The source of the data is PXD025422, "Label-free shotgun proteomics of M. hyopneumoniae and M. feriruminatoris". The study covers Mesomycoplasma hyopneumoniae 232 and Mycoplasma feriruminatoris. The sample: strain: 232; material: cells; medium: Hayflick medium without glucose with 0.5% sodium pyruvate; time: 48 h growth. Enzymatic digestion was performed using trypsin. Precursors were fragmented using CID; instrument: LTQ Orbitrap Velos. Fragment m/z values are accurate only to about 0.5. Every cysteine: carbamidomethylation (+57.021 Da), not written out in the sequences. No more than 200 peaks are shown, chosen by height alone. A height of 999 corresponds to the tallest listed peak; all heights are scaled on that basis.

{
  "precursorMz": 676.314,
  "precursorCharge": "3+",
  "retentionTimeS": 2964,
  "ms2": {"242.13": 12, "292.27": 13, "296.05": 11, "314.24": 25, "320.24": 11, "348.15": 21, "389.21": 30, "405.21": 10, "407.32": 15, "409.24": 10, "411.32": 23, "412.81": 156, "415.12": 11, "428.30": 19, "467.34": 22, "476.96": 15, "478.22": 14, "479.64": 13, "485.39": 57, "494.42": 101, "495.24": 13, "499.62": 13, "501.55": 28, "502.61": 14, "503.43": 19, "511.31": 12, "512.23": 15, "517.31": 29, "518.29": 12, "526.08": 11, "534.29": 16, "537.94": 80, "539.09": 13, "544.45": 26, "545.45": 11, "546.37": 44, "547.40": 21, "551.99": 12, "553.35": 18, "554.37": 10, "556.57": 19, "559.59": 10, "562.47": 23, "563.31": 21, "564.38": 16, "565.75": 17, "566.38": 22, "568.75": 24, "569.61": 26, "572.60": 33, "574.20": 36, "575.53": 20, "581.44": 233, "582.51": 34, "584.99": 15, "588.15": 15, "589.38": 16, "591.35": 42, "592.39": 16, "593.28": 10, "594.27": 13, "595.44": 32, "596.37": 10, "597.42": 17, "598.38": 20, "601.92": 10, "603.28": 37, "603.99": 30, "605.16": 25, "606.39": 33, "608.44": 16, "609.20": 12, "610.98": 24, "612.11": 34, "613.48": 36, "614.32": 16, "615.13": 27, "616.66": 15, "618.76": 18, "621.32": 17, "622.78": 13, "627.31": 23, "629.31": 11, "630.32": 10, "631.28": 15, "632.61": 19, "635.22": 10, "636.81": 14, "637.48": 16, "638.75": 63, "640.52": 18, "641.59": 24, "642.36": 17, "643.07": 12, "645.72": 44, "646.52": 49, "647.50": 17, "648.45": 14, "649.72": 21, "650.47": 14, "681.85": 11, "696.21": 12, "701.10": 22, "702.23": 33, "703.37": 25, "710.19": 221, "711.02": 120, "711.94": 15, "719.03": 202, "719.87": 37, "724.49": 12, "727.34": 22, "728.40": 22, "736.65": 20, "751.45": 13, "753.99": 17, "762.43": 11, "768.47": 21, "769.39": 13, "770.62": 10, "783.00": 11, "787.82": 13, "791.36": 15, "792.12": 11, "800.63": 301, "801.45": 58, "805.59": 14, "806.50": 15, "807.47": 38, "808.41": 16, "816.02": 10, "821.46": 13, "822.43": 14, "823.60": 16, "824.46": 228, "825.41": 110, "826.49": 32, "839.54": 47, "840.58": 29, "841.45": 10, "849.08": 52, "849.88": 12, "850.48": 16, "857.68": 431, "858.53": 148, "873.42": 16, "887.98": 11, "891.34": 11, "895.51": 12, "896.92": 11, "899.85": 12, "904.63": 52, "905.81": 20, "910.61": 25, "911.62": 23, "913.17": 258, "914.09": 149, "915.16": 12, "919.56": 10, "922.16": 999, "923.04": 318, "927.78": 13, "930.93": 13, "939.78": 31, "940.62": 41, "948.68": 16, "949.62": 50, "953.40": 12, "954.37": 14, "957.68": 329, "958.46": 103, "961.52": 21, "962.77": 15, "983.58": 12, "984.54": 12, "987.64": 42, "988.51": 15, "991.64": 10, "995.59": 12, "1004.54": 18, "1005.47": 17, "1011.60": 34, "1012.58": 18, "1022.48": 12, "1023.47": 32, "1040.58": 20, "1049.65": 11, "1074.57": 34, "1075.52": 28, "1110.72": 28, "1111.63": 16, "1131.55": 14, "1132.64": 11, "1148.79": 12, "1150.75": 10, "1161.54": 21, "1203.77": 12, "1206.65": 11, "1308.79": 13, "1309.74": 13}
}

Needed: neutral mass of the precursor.
2025.920 Da = 3 × (m/z − 1.00728).

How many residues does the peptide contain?
The peptide is 17 residues long.

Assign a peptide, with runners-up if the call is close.
LAENYQFSSYPNQHNSK (99%)

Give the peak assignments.
314.24 = b3; 348.15 = y3; 412.81 = y7++; 494.42 = y8++; 537.94 = y9++; 581.44 = y10++; 591.35 = b5; 592.39 = b5 isotope; 613.48 = y5; 614.32 = y5 isotope; 719.03 = y12++; 727.34 = y6; 800.63 = y13++; 824.46 = y7; 825.41 = y7 isotope; 857.68 = y14++; 913.17 = y15-H2O++; 922.16 = y15++; 957.68 = y16++; 987.64 = y8; 988.51 = y8 isotope; 1074.57 = y9; 1075.52 = y9 isotope; 1161.54 = y10

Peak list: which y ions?
y3, y5, y6, y7, y8, y9, y10, y12, y13, y14, y15 and y16.

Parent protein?
DJ-1/PfpI domain-containing protein (mhp127, Q601S4, Mesomycoplasma hyopneumoniae), residues 112 to 128.

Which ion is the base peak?
m/z 922.16 = y15++; the last 15 residues (ENYQFSSYPNQHNSK), charge 2+.